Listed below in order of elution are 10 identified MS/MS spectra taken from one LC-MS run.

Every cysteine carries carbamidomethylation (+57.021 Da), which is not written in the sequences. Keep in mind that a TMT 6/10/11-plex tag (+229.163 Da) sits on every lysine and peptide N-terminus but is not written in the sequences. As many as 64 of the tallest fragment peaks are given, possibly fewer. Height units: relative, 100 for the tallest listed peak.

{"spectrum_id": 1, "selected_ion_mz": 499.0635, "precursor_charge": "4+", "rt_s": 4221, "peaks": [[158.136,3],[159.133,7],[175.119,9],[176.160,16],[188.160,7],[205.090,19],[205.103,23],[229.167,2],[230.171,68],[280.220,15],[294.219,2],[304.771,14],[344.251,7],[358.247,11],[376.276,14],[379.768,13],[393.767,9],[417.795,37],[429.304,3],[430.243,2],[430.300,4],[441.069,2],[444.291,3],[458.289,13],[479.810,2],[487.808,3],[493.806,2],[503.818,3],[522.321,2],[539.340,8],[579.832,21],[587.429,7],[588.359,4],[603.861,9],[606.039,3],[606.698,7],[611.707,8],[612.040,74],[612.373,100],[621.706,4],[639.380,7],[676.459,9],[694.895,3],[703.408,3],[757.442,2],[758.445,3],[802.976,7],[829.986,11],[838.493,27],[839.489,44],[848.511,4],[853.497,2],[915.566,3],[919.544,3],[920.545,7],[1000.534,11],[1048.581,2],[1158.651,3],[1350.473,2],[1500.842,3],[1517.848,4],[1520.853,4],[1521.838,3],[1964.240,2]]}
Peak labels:
| m/z | ion |
|---|---|
| 376.28 | y1 +K |
| 417.80 | y3^2+ +TK |
| 503.82 | y5^2+ +GD |
| 539.34 | y6^2+ +A |
| 603.86 | y7^2+ +E |
| 639.38 | y8^2+ +A |
| 703.41 | y9^2+ +Q |
| 587.43 | b1 +K |
| 294.22 | b1^2+ |
| 358.25 | b2^2+ +Q |
| 393.77 | b3^2+ +A |
| 915.57 | b4 +E |
| 458.29 | b4^2+ |
| 493.81 | b5^2+ +A |
| 522.32 | b6^2+ +G |
| 1158.65 | b7 +D |
| 579.83 | b7^2+ |
| 694.90 | y9-NH3^2+ |
| 230.17 | cleaved tag |
Call: KQAEAGDTKK via the M+1 peak (near certain, 99%)
Elemental formula: C76[13C]16H158N18[15N]4O25 | Monoisotopic mass: 1991.2187 Da | Bonds covered: 8 of 9

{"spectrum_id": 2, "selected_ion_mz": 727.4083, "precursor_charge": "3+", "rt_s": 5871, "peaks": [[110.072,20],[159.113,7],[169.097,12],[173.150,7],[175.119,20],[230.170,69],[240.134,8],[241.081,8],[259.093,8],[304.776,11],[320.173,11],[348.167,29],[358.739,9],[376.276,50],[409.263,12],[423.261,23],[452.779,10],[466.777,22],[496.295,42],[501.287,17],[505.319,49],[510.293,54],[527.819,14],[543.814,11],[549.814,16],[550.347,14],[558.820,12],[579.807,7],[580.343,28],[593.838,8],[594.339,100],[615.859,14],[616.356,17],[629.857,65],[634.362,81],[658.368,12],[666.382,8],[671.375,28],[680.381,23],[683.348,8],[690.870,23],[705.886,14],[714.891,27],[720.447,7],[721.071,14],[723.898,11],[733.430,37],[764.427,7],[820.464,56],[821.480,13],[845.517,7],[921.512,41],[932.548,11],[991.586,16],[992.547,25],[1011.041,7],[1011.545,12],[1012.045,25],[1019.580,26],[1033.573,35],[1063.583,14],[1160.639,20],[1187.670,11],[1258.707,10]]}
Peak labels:
| m/z | ion |
|---|---|
| 376.28 | y1 +K |
| 505.32 | y2 +E |
| 634.36 | y3 +E |
| 733.43 | y4 +V |
| 820.46 | y5 +S |
| 921.51 | y6 +T |
| 992.55 | y7 +A |
| 1063.58 | y8 +A |
| 1160.64 | y9 +P |
| 358.74 | b2^2+ +KE |
| 845.52 | b3 +E |
| 423.26 | b3^2+ |
| 932.55 | b4 +S |
| 466.78 | b4^2+ |
| 1019.58 | b5 +S |
| 510.29 | b5^2+ |
| 558.82 | b6^2+ +P |
| 1187.67 | b7 +A |
| 594.34 | b7^2+ |
| 1258.71 | b8 +A |
| 629.86 | b8^2+ |
| 680.38 | b9^2+ +T |
| 723.90 | b10^2+ +S |
| 616.36 | y3-H2O |
| 501.29 | b5-H2O^2+ |
| 549.81 | b6-H2O^2+ |
| 671.38 | b9-H2O^2+ |
| 714.89 | b10-H2O^2+ |
| 764.43 | b11-H2O^2+ |
| 991.59 | a5 |
| 721.07 | precursor-H2O^3+ |
| 169.10 | int. PA |
| 240.13 | int. PAA |
| 241.08 | int. EE-H2O |
| 259.09 | int. EE |
| 230.17 | cleaved tag |
Call: KEESSPAATSVEEK via the M+1 peak (near certain, 99%)
Elemental formula: C85[13C]12H162N19[15N]3O33 | Monoisotopic mass: 2178.1988 Da | Bonds covered: 12 of 13

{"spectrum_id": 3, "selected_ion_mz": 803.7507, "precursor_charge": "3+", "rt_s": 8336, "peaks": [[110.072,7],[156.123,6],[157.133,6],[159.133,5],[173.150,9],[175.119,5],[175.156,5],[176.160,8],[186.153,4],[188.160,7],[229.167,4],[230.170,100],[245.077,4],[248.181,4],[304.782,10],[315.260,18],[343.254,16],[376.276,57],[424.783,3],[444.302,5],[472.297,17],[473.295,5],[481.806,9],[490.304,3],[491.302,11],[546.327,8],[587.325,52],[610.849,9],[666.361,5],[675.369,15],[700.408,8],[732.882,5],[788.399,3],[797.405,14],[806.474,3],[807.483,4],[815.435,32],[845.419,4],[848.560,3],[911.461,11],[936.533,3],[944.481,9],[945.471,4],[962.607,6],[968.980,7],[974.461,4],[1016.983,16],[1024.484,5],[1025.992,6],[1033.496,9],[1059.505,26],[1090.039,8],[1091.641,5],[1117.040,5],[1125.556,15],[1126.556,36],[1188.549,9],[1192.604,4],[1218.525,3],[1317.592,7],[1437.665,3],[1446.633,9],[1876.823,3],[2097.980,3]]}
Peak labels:
| m/z | ion |
|---|---|
| 376.28 | y1 +K |
| 491.30 | y2 +D |
| 848.56 | y3 +K |
| 424.78 | y3^2+ |
| 962.61 | y4 +N |
| 481.81 | y4^2+ |
| 1091.64 | y5 +E |
| 546.33 | y5^2+ |
| 610.85 | y6^2+ +E |
| 675.37 | y7^2+ +E |
| 732.88 | y8^2+ +D |
| 797.41 | y9^2+ +E |
| 911.46 | y11^2+ +LD |
| 968.98 | y12^2+ +D |
| 1033.50 | y13^2+ +E |
| 343.25 | b1 +I |
| 472.30 | b2 +E |
| 587.33 | b3 +D |
| 700.41 | b4 +L |
| 815.44 | b5 +D |
| 944.48 | b6 +E |
| 1059.51 | b7 +D |
| 1188.55 | b8 +E |
| 1317.59 | b9 +E |
| 1446.63 | b10 +E |
| 1016.98 | b13^2+ +NKD |
| 473.30 | y2-H2O |
| 666.36 | y7-H2O^2+ |
| 788.40 | y9-H2O^2+ |
| 1024.48 | y13-H2O^2+ |
| 315.26 | a1 |
| 444.30 | a2 |
| 245.08 | int. ED |
| 230.17 | cleaved tag |
Call: IEDLDEDEEENKDK via the M+1 peak (near certain, 99%)
Elemental formula: C93[13C]12H169N20[15N]3O40 | Monoisotopic mass: 2407.2211 Da | Bonds covered: 13 of 13

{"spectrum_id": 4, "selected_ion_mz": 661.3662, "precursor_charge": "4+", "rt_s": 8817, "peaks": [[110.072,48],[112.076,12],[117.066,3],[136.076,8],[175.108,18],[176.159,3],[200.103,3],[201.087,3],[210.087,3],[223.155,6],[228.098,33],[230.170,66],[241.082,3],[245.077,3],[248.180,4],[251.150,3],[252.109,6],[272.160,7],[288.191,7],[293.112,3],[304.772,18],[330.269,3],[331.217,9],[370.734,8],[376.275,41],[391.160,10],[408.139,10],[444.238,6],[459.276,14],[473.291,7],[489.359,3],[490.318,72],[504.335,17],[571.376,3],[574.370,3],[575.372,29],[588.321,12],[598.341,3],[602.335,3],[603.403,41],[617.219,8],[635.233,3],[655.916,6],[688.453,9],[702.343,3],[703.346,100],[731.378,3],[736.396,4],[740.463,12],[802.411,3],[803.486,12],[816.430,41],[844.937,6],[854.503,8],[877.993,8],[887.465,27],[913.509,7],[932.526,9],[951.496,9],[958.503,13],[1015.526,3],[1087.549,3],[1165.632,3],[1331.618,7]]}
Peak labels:
| m/z | ion |
|---|---|
| 376.28 | y1 +K |
| 490.32 | y2 +N |
| 603.40 | y3 +L |
| 740.46 | y4 +H |
| 370.73 | y4^2+ |
| 854.50 | y5 +N |
| 655.92 | y7^2+ +KV |
| 877.99 | y11^2+ |
| 913.51 | y12^2+ +A |
| 331.22 | b1 +T |
| 459.28 | b2 +Q |
| 588.32 | b3 +E |
| 703.35 | b4 +D |
| 816.43 | b5 +L |
| 887.47 | b6 +A |
| 958.50 | b7 +A |
| 1087.55 | b8 +E |
| 1331.62 | b10 +ED |
| 844.94 | b11^2+ +K |
| 951.50 | b13^2+ +VN |
| 473.29 | y2-NH3 |
| 201.09 | int. AE |
| 223.16 | int. HL-CO |
| 245.08 | int. ED |
| 251.15 | int. HL |
| 252.11 | int. NH |
| 571.38 | int. KVN |
| 602.34 | int. EDK |
| 731.38 | int. EEDK |
| 110.07 | imm(H) |
| 230.17 | cleaved tag |
Call: TQEDLAAEEDKVNHLNK via the M+1 peak (near certain, 99%)
Elemental formula: C105[13C]12H192N27[15N]3O38 | Monoisotopic mass: 2640.4327 Da | Bonds covered: 15 of 16

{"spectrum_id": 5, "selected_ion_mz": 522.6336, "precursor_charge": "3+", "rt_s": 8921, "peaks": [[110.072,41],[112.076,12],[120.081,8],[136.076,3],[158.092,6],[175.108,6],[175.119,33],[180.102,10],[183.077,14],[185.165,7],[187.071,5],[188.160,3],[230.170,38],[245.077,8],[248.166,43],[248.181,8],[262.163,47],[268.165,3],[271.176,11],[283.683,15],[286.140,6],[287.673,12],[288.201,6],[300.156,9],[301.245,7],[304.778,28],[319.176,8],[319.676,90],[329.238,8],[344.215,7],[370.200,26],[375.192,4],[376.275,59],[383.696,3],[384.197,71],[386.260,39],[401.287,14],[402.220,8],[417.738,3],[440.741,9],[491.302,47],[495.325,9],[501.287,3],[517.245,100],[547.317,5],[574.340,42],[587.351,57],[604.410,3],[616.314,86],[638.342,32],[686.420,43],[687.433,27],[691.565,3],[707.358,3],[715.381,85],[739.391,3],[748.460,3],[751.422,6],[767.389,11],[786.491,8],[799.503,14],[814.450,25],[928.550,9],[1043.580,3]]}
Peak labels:
| m/z | ion |
|---|---|
| 376.28 | y1 +K |
| 491.30 | y2 +D |
| 638.34 | y3 +M[+15.9949] |
| 319.68 | y3^2+ |
| 751.42 | y4 +L |
| 402.22 | b2 +GD |
| 517.25 | b3 +D |
| 616.31 | b4 +V |
| 715.38 | b5 +V |
| 814.45 | b6 +V |
| 574.34 | y3-CH4SO |
| 287.67 | y3-CH4SO^2+ |
| 786.49 | y5-CH4SO |
| 230.17 | cleaved tag |
Call: GDDVVVLM[+15.9949]DK via the M+1 peak (very likely, 90%)
Elemental formula: C62[13C]8H119N13[15N]2O22S | Monoisotopic mass: 1563.8584 Da | Bonds covered: 8 of 9

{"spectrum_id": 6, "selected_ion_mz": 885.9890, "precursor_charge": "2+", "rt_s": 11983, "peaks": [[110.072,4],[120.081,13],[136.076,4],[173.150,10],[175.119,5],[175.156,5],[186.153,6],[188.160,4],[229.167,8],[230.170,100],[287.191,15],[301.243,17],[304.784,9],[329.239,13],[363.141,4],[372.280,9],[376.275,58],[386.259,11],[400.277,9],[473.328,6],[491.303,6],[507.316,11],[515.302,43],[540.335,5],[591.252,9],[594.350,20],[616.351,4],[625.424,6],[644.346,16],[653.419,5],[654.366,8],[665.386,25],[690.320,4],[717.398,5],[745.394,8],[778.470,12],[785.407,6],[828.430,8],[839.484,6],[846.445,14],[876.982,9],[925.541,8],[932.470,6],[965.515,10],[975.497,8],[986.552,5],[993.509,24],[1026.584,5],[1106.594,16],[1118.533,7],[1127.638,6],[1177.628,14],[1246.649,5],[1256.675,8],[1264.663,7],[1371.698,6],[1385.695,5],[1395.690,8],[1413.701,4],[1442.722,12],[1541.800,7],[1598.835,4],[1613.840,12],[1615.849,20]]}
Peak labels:
| m/z | ion |
|---|---|
| 376.28 | y1 +K |
| 491.30 | y2 +D |
| 654.37 | y3 +Y |
| 785.41 | y4 +M |
| 932.47 | y5 +F |
| 1118.53 | y7 +GE |
| 1385.70 | y10 +PGL |
| 1442.72 | y11 +G |
| 329.24 | b1 +V |
| 386.26 | b2 +G |
| 540.34 | b4 +PG |
| 653.42 | b5 +L |
| 839.48 | b7 +GE |
| 986.55 | b8 +F |
| 1395.69 | b11 +MYD |
| 301.24 | a1 |
| 625.42 | a5 |
| 876.98 | precursor-H2O^2+ |
| 120.08 | imm(F) |
| 136.08 | imm(Y) |
| 230.17 | cleaved tag |
Call: VGPGLGEFMYDK (very likely, 90%)
Elemental formula: C76[13C]8H129N15[15N]2O22S | Monoisotopic mass: 1769.9428 Da | Precursor mass error: +11.7 ppm | Bonds covered: 9 of 11

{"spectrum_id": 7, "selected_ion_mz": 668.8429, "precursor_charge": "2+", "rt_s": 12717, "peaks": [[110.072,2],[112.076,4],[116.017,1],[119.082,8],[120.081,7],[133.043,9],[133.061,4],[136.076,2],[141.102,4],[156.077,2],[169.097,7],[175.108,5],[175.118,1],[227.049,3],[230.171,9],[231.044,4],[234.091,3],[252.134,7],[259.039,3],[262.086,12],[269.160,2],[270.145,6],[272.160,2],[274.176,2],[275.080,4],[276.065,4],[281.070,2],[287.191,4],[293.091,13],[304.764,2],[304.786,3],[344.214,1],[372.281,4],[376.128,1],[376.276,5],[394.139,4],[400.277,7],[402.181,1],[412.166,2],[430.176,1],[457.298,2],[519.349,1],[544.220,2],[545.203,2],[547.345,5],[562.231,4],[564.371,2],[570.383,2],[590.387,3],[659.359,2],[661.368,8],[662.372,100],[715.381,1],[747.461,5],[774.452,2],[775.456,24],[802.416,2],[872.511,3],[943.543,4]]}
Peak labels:
| m/z | ion |
|---|---|
| 133.06 | y1 +N |
| 293.09 | y2 +C |
| 394.14 | y3 +T |
| 562.23 | y5 +PA |
| 287.19 | b1 +G |
| 400.28 | b2 +I |
| 547.35 | b3 +F |
| 662.37 | b4 +D |
| 775.46 | b5 +I |
| 872.51 | b6 +P |
| 943.54 | b7 +A |
| 275.08 | y2-H2O |
| 276.07 | y2-NH3 |
| 376.13 | y3-H2O |
| 544.22 | y5-H2O |
| 545.20 | y5-NH3 |
| 372.28 | a2 |
| 519.35 | a3 |
| 747.46 | a5 |
| 141.10 | int. PA-CO |
| 169.10 | int. PA |
| 234.09 | int. TC-CO |
| 252.13 | int. PAT-H2O |
| 262.09 | int. TC |
| 270.15 | int. PAT |
| 430.18 | int. PATC |
| 120.08 | imm(F) |
| 133.04 | imm(C(cam)) |
| 230.17 | cleaved tag |
Call: GIFDIPATCN (near certain, 99%)
Elemental formula: C56[13C]4H94N13[15N]O18S | Monoisotopic mass: 1335.6696 Da | Precursor mass error: +1.2 ppm | Bonds covered: 9 of 9

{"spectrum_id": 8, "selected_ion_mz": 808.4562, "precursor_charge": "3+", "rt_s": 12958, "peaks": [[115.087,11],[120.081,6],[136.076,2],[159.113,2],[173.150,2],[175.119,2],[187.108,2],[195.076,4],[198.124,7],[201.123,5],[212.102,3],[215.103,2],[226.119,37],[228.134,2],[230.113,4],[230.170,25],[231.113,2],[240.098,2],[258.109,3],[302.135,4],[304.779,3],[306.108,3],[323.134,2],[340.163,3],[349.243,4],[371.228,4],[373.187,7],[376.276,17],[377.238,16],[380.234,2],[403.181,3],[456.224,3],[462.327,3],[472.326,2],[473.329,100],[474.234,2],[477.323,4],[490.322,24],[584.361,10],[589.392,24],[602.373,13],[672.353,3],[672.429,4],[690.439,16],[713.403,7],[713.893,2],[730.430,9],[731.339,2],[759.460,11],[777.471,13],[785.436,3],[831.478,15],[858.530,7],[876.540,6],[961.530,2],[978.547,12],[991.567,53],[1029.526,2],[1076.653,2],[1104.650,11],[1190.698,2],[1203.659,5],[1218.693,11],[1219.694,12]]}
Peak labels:
| m/z | ion |
|---|---|
| 376.28 | y1 +K |
| 473.33 | y2 +P |
| 602.37 | y3 +E |
| 730.43 | y4 +Q |
| 831.48 | y5 +T |
| 978.55 | y6 +F |
| 1203.66 | y8 +PQ |
| 377.24 | b1 +F |
| 490.32 | b2 +I |
| 589.39 | b3 +V |
| 690.44 | b4 +T |
| 777.47 | b5 +S |
| 876.54 | b6 +V |
| 991.57 | b7 +D |
| 1104.65 | b8 +I |
| 1218.69 | b9 +N |
| 584.36 | y3-H2O |
| 713.40 | y4-NH3 |
| 672.43 | b4-H2O |
| 759.46 | b5-H2O |
| 858.53 | b6-H2O |
| 349.24 | a1 |
| 462.33 | a2 |
| 1076.65 | a8 |
| 1190.70 | a9 |
| 159.11 | int. SV-CO |
| 187.11 | int. SV |
| 198.12 | int. PQ-CO |
| 201.12 | int. VT |
| 212.10 | int. NP |
| 215.10 | int. VD |
| 226.12 | int. PQ |
| 228.13 | int. IN |
| 230.11 | int. TQ |
| 240.10 | int. QE-H2O |
| 258.11 | int. QE |
| 302.14 | int. SVD |
| 340.16 | int. NPQ |
| 373.19 | int. PQF |
| 403.18 | int. TSVD |
| 474.23 | int. PQFT |
| 731.34 | int. PQFTQE |
| 120.08 | imm(F) |
| 230.17 | cleaved tag |
| 1219.69 | b9 13C |
Call: FIVTSVDINPQFTQEPK via the M+2 peak (near certain, 99%)
Elemental formula: C106[13C]8H179N23[15N]2O32 | Monoisotopic mass: 2420.3357 Da | Bonds covered: 15 of 16

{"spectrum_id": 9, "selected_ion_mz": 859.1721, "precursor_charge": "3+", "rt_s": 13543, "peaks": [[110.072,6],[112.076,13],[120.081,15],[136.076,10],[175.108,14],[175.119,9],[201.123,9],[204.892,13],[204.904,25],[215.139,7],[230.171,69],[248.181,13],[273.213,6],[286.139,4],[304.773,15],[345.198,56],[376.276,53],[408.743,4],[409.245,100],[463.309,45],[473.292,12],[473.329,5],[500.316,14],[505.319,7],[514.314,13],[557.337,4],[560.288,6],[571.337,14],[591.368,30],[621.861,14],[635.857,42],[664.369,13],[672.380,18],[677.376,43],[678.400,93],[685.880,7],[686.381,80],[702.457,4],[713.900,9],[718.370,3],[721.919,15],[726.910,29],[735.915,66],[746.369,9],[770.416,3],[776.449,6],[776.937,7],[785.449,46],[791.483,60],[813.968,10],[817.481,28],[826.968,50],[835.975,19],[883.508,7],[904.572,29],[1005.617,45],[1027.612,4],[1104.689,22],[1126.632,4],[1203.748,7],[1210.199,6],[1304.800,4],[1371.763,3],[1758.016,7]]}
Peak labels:
| m/z | ion |
|---|---|
| 376.28 | y1 +K |
| 463.31 | y2 +S |
| 591.37 | y3 +Q |
| 678.40 | y4 +S |
| 791.48 | y5 +L |
| 904.57 | y6 +L |
| 1005.62 | y7 +T |
| 1104.69 | y8 +V |
| 1203.75 | y9 +V |
| 1304.80 | y10 +T |
| 1758.02 | y14 |
| 345.20 | b1 +N[+0.9840] |
| 702.46 | b2 +K |
| 817.48 | b3 +D |
| 409.25 | b3^2+ |
| 1027.61 | b5 +PI |
| 514.31 | b5^2+ |
| 571.34 | b6^2+ +N |
| 635.86 | b7^2+ +E |
| 1371.76 | b8 +T |
| 686.38 | b8^2+ |
| 735.92 | b9^2+ +V |
| 785.45 | b10^2+ +V |
| 835.98 | b11^2+ +T |
| 677.38 | b8-H2O^2+ |
| 726.91 | b9-H2O^2+ |
| 776.45 | b10-H2O^2+ |
| 776.94 | b10-NH3^2+ |
| 826.97 | b11-H2O^2+ |
| 883.51 | b12-H2O^2+ |
| 201.12 | int. TV |
| 215.14 | int. TL |
| 473.29 | int. KD |
| 230.17 | cleaved tag |
Call: N[+0.9840]KDPINETVVTLLSQSK via the M+1 peak (very likely, 90%)
Elemental formula: C105[13C]12H199N24[15N]3O36 | Monoisotopic mass: 2573.4885 Da | Bonds covered: 15 of 16

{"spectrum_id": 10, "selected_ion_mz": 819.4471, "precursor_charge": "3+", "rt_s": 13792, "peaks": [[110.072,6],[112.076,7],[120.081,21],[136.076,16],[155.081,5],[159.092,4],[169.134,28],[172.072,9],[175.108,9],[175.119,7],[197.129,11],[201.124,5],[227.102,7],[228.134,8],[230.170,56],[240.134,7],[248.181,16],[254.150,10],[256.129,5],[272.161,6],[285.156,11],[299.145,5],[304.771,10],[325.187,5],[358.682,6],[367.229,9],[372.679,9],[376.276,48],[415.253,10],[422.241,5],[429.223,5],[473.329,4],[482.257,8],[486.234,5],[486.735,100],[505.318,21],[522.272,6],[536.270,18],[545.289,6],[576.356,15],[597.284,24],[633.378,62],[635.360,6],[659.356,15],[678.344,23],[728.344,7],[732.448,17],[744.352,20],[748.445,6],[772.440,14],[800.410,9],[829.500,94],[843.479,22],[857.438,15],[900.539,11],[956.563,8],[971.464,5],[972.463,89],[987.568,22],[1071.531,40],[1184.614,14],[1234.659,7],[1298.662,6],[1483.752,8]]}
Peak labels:
| m/z | ion |
|---|---|
| 376.28 | y1 +K |
| 505.32 | y2 +E |
| 576.36 | y3 +A |
| 633.38 | y4 +G |
| 732.45 | y5 +V |
| 829.50 | y6 +P |
| 415.25 | y6^2+ |
| 900.54 | y7 +A |
| 987.57 | y8 +S |
| 367.23 | b1 +H |
| 482.26 | b2 +D |
| 597.28 | b3 +D |
| 299.15 | b3^2+ |
| 744.35 | b4 +F |
| 372.68 | b4^2+ |
| 857.44 | b5 +L |
| 429.22 | b5^2+ |
| 972.46 | b6 +D |
| 486.74 | b6^2+ |
| 1071.53 | b7 +V |
| 536.27 | b7^2+ |
| 1184.61 | b8 +L |
| 1298.66 | b9 +N |
| 678.34 | b10^2+ +G |
| 169.13 | int. PV-CO |
| 172.07 | int. NG |
| 197.13 | int. PV |
| 201.12 | int. LS |
| 228.13 | int. LN |
| 254.15 | int. PVG |
| 256.13 | int. SAP |
| 272.16 | int. LSA |
| 285.16 | int. LNG |
| 325.19 | int. APVG |
| 110.07 | imm(H) |
| 120.08 | imm(F) |
| 230.17 | cleaved tag |
Call: HDDFLDVLNGLSAPVGAEK via the M+1 peak (near certain, 99%)
Elemental formula: C104[13C]8H177N25[15N]2O34 | Monoisotopic mass: 2454.3160 Da | Bonds covered: 18 of 18

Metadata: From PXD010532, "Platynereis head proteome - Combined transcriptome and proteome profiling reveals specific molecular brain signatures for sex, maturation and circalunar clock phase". This sample is of Platynereis dumerilii origin. The study profiles head proteomes of the marine annelid Platynereis dumerilii across sex, sexual maturation stage (immature, premature, mature) and circalunar phase (new moon versus free-running full moon), alongside transcriptomes from the same samples. A second TMT set compared immature animals at new moon and free-running full moon to confirm the strong lunar regulation of proteins. Recorded for this sample: material: head; time: immature; mixed in run: new moon and free-running full moon, immature heads. Digest: trypsin. Acquisition details: instrument Q Exactive, fragmentation HCD.